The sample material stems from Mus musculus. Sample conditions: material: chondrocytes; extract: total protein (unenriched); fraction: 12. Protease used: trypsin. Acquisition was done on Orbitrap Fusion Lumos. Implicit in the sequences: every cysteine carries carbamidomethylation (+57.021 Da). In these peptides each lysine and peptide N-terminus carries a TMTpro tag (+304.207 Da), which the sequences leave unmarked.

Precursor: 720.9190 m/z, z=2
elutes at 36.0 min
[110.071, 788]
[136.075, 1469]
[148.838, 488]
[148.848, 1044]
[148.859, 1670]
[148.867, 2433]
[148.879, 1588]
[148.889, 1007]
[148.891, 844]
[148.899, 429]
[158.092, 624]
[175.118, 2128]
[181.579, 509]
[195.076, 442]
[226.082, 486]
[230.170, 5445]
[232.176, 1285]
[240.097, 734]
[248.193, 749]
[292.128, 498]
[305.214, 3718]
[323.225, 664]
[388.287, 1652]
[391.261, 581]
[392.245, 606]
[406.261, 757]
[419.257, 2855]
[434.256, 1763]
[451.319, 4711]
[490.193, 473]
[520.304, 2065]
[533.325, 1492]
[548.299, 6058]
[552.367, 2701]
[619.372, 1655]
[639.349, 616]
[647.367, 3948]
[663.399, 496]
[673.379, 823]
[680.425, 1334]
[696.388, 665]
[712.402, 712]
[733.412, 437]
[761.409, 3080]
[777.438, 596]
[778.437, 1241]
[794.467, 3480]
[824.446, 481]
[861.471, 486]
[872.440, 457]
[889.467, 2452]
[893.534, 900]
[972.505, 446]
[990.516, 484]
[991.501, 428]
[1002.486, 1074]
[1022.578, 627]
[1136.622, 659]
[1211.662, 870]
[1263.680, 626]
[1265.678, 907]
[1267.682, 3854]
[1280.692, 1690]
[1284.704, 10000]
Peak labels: 451.319 is y1 +K, 552.367 is y2 +T, 680.425 is y3 +Q, 794.467 is y4 +N, 893.534 is y5 +V, 1022.578 is y6 +E, 419.257 is b1 +N, 548.299 is b2 +E, 647.367 is b3 +V, 761.409 is b4 +N, 889.467 is b5 +Q, 990.516 is b6 +T, 663.399 is y3-NH3, 777.438 is y4-NH3, 872.440 is b5-NH3, 972.505 is b6-H2O, 391.261 is a1, 520.304 is a2, 619.372 is a3, 733.412 is a4, 861.471 is a5, 712.402 is precursor-NH3^2, 305.214 is intact tag
Proposed sequence: NEVNQTK
Confidence in the match: 99%
Modified residues: only the fixed ones
Calculated monoisotopic mass: 1439.8229 Da
Mass error: +0.4 ppm
Matched intensity: 44%
Source protein: tRNA-specific adenosine deaminase 2 (Adat2, Q6P6J0)
Protein positions: 60-66